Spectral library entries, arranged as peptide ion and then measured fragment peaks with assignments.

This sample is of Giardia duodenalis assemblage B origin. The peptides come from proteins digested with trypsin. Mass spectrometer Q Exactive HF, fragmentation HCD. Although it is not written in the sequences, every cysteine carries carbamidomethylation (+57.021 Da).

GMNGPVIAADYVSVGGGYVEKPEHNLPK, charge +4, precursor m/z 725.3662
201.124 84 VE-CO internal
221.093 100 GY internal
226.155 109 y2-H2O
229.118 74 VE internal
235.144 69
240.134 87
244.165 583 y2
251.102 85
254.149 89 GPV internal
258.109 100 AAD internal
272.172 100
302.309 102
302.355 124
307.140 81
312.157 63
335.136 83 GGGY internal
351.167 71
357.252 66 y3
360.135 74 b4
406.207 104
408.189 64
556.258 64 b6
589.265 71
591.287 79 PEHNL internal
608.352 63 y5
652.314 133 b7-NH3
669.337 127 b7
719.041 107
719.377 154 y6-H2O
720.363 87 y20 3+
734.375 245 y13 2+
738.371 61
754.385 81 y14-NH3 2+
762.893 999 y14 2+
764.382 84
808.900 96
812.427 255 y15 2+
813.417 127
834.447 423 y7
847.434 92 y16-NH3 2+
855.942 815 y16 2+
863.430 103
865.445 125
865.936 97
902.896 88
903.409 73
905.477 214 y17 2+
926.443 172 b10
927.435 89
962.540 114 y8
987.004 97 y18 2+
1044.507 93 y19 2+
1068.496 93
1071.490 79 b11-H2O
1072.475 89 b11-NH3
1080.532 109
1089.498 102 b11
1091.586 225 y9
1115.547 104 y21 2+
1172.088 69 y22 2+
1190.640 94 y10
1281.612 177
1467.718 95
1524.758 95 y14
Match confidence: 99%

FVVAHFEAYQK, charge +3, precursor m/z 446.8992
101.071 67 Imm-Q
103.055 32
104.053 45
105.066 31
110.072 260 Imm-H
115.050 92
120.081 999 Imm-F
120.091 37
129.102 248 y1-H2O
130.065 34
130.086 90 y1-NH3
132.081 138
136.076 136 Imm-Y
143.118 94
147.113 155 y1
149.045 54
157.133 38
159.091 55
167.055 105
171.112 52
173.128 50
175.119 88
185.164 31
187.087 114
187.143 163
201.124 63
209.103 60
215.138 64
216.814 137
219.149 300 a2
223.062 36
233.164 73
240.134 75
243.132 33
246.123 178
246.155 125
247.145 44 b2
258.144 67 y2-NH3
274.118 64
302.333 63
308.171 81 VAH internal
315.675 56
319.665 51 y5 2+
341.020 31
355.197 42
359.027 205
360.028 496
361.026 343
404.252 40
430.091 32
431.088 41
461.721 159 y7 2+
484.240 34
497.241 66 y8 2+
510.269 36
546.777 91 y9 2+
630.341 142
631.370 64
638.317 72 y5
650.358 45
666.314 85
731.393 43
779.406 58
785.385 109 y6
Match confidence: 99%

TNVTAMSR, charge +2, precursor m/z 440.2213
70.066 32
72.077 39
72.081 869 Imm-V
74.061 341 a1
84.045 53
86.097 46
87.056 50 Imm-N
104.053 34 Imm-M
113.035 64
129.066 170
129.102 122
136.076 999
143.118 31
158.093 37 y1-NH3
171.076 79
172.072 69
175.119 99 y1
181.061 58
186.088 61
186.124 73 NV-CO internal
188.103 93 a2
198.088 54 b2-H2O
199.070 94 b2-NH3
207.113 55
214.118 54 NV internal
216.098 982 b2
216.561 132
216.587 33
226.119 39
235.109 56
235.144 747
244.129 32
245.124 61 y2-NH3
249.159 34
261.156 122
262.151 50 y2
263.139 197
270.145 139
285.155 110
298.139 36 b3-NH3
302.322 47
302.357 31
315.164 79 b3
332.192 83
334.175 49
353.181 38
356.193 52
371.192 56
376.166 35 y3-NH3
381.178 54
393.189 89 y3
399.190 84 b4-NH3
422.703 42
429.207 37
446.234 129
464.228 480 y4
545.301 92
565.276 720 y5
603.309 35
616.341 387
646.338 34 y6-H2O
664.344 373 y6
778.381 33 y7
779.399 90
Match confidence: 99%